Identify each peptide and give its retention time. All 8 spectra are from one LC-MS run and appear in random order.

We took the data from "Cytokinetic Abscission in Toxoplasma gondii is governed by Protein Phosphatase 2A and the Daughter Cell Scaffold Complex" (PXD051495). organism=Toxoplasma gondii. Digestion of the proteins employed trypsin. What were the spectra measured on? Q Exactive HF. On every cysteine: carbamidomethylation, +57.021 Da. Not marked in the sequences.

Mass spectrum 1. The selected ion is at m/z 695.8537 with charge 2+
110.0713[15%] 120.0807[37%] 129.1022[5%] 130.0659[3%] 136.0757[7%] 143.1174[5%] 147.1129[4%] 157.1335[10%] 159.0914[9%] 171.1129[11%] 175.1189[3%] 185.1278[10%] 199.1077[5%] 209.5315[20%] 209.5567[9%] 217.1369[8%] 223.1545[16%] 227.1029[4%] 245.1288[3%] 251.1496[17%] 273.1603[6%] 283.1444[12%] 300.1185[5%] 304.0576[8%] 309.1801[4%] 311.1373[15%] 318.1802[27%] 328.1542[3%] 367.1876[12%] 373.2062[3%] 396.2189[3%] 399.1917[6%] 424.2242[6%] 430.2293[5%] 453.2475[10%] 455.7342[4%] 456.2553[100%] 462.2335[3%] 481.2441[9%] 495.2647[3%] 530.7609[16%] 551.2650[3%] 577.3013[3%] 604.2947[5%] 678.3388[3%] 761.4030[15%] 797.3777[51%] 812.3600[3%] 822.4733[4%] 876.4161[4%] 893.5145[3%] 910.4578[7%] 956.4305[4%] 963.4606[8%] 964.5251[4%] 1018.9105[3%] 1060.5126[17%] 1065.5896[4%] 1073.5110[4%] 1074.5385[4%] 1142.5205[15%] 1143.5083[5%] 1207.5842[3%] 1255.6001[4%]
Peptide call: AVFYIPEDPPSR (prob. 99%)
Fragment assignments: 456.2553 -> y4, 797.3777 -> y7, 120.0807 -> immonium F, 318.1802 -> b3, 311.1373 -> internal FY, 283.1444 -> internal FY-CO, 171.1129 -> b2, 453.2475 -> a4, 481.2441 -> b4, 136.0757 -> immonium Y, 910.4578 -> y8, 399.1917 -> y7(2+), 424.2242 -> internal FYI, 199.1077 -> internal PE-CO, 143.1174 -> a2, 227.1029 -> internal PE, 455.7342 -> y8(2+), 175.1189 -> y1
Elution time: 58.3 minutes

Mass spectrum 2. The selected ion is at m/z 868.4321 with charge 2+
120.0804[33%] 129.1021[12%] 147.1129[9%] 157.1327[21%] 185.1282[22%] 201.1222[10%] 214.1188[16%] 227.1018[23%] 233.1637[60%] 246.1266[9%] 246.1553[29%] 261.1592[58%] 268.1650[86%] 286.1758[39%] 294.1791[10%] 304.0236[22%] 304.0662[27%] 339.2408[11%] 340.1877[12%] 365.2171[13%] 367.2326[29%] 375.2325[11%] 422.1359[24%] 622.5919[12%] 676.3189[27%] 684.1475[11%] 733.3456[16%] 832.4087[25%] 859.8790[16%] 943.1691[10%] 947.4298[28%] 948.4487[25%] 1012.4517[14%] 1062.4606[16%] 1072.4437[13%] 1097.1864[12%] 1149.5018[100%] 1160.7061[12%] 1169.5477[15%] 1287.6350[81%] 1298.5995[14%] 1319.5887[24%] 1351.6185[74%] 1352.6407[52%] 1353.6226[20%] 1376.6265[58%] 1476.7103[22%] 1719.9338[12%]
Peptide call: LFVGGISDDVNDESLR (prob. 99%)
Fragment assignments: 1149.5018 -> y10, 233.1637 -> a2, 1376.6265 -> y13, 261.1592 -> b2, 120.0804 -> immonium F, 947.4298 -> y8, 832.4087 -> y7, 1319.5887 -> y12, 733.3456 -> y6, 214.1188 -> internal VGG, 1062.4606 -> y9, 375.2325 -> y3
Elution time: 64.3 minutes

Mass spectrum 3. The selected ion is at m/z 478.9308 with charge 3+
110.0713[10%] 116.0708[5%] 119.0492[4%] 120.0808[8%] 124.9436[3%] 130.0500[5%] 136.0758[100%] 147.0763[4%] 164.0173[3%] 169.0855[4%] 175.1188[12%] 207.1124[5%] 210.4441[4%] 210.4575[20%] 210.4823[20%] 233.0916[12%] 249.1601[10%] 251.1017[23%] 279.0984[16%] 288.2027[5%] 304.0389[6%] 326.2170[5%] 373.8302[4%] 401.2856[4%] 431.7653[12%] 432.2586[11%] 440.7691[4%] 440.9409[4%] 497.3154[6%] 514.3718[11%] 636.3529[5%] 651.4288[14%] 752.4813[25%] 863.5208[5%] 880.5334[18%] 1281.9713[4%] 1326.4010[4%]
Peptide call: YDYLQTHLLLR (prob. 99%)
Fragment assignments: 136.0758 -> immonium Y, 752.4813 -> y6, 251.1017 -> a2, 880.5334 -> y7, 279.0984 -> b2, 651.4288 -> y5, 175.1188 -> y1, 431.7653 -> y7-H2O(2+), 432.2586 -> y7-NH3(2+), 514.3718 -> y4, 110.0713 -> immonium H, 497.3154 -> y8(2+), 636.3529 -> y10(2+), 288.2027 -> y2, 326.2170 -> y5(2+), 863.5208 -> y7-NH3, 401.2856 -> y3, 440.7691 -> y7(2+)
Elution time: 61.4 minutes

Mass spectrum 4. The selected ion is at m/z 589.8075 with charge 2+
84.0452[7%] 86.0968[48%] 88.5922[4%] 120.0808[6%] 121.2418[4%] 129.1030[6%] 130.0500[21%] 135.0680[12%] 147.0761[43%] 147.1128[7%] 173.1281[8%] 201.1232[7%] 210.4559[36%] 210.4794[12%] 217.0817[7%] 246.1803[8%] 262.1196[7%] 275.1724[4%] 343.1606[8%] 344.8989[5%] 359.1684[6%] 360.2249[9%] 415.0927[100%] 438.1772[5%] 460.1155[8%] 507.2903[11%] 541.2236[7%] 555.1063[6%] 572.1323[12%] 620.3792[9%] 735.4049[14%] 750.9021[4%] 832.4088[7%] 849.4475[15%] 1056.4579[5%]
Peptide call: ESLNDLFNVK (prob. 99%)
Fragment assignments: 86.0968 -> immonium L/I, 849.4475 -> y7, 735.4049 -> y6, 507.2903 -> y4, 620.3792 -> y5, 360.2249 -> y3, 246.1803 -> y2, 343.1606 -> internal LND, 217.0817 -> b2, 147.1128 -> y1, 541.2236 -> b5-H2O, 84.0452 -> immonium E-H2O, 129.1030 -> y1-H2O, 120.0808 -> immonium F
Elution time: 70.3 minutes

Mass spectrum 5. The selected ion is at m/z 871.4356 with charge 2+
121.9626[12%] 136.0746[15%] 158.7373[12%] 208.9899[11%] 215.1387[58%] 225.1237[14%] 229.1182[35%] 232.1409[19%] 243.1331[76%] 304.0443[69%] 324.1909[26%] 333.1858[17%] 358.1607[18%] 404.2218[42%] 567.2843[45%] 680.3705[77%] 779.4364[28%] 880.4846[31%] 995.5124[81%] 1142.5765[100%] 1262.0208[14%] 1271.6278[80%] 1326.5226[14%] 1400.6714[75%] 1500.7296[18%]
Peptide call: ELVEEFDTVLYATGR (prob. 99%)
Fragment assignments: 1142.5765 -> y10, 995.5124 -> y9, 1271.6278 -> y11, 680.3705 -> y6, 243.1331 -> b2, 1400.6714 -> y12, 215.1387 -> a2, 567.2843 -> y5, 404.2218 -> y4, 229.1182 -> internal VE, 880.4846 -> y8, 779.4364 -> y7, 324.1909 -> b3-H2O, 232.1409 -> y2, 358.1607 -> internal VEE, 333.1858 -> y3, 136.0746 -> immonium Y, 225.1237 -> b2-H2O
Elution time: 87.2 minutes

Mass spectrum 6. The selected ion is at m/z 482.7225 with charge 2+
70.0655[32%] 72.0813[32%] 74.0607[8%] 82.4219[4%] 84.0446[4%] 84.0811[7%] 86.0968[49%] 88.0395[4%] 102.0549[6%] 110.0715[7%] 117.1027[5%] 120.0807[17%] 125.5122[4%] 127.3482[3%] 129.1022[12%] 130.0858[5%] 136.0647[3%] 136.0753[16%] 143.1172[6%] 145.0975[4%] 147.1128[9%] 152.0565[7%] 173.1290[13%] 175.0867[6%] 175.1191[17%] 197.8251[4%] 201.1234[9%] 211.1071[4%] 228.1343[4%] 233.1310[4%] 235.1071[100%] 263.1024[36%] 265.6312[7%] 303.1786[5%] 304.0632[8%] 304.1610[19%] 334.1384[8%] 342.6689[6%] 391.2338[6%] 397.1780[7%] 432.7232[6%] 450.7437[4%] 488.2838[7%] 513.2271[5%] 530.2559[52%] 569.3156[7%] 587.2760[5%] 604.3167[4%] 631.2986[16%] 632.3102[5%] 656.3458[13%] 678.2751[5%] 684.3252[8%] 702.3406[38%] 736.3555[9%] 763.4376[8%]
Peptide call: DFATPEER (prob. 98%)
Fragment assignments: 235.1071 -> a2, 530.2559 -> y4, 702.3406 -> y6, 263.1024 -> b2, 70.0655 -> immonium P, 304.1610 -> y2, 175.1191 -> y1, 120.0807 -> immonium F, 631.2986 -> y5, 334.1384 -> b3, 684.3252 -> y6-H2O, 74.0607 -> immonium T, 265.6312 -> y4(2+), 342.6689 -> y6-H2O(2+), 102.0549 -> immonium E, 513.2271 -> y4-NH3, 88.0395 -> a1, 84.0446 -> immonium E-H2O
Elution time: 21.0 minutes

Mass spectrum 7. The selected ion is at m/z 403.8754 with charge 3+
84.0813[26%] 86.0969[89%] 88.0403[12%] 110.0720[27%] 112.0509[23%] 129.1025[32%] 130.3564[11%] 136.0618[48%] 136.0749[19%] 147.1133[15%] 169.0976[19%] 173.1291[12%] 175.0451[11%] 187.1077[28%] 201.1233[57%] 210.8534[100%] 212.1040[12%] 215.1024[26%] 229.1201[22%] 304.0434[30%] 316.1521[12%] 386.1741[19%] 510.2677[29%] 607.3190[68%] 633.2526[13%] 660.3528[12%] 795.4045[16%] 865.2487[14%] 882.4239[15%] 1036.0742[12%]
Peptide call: VDLSSTPPHEK (prob. 99%)
Fragment assignments: 86.0969 -> immonium L/I, 607.3190 -> y5, 129.1025 -> y1-H2O, 510.2677 -> y4, 187.1077 -> a2, 110.0720 -> immonium H, 84.0813 -> immonium K-NH3, 215.1024 -> b2, 795.4045 -> y7, 147.1133 -> y1, 882.4239 -> y8, 88.0403 -> immonium D, 316.1521 -> internal DLS
Elution time: 14.3 minutes

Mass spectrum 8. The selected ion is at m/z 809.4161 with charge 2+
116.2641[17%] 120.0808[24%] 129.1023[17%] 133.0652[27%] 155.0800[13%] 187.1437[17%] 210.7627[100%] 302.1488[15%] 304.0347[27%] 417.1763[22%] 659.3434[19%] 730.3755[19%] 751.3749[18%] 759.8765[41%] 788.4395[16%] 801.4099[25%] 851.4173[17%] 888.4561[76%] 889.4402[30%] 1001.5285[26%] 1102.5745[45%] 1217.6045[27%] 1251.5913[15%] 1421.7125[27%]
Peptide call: VPGFDTISAANEQLR (prob. 99%)
Fragment assignments: 888.4561 -> b9, 1102.5745 -> y10, 759.8765 -> y14(2+), 1421.7125 -> y13, 1217.6045 -> y11, 1001.5285 -> y9, 801.4099 -> y7, 120.0808 -> immonium F, 417.1763 -> internal PGFD, 730.3755 -> b7, 659.3434 -> y5, 751.3749 -> y14-NH3(2+), 302.1488 -> internal PGF, 155.0800 -> internal PG
Elution time: 59.2 minutes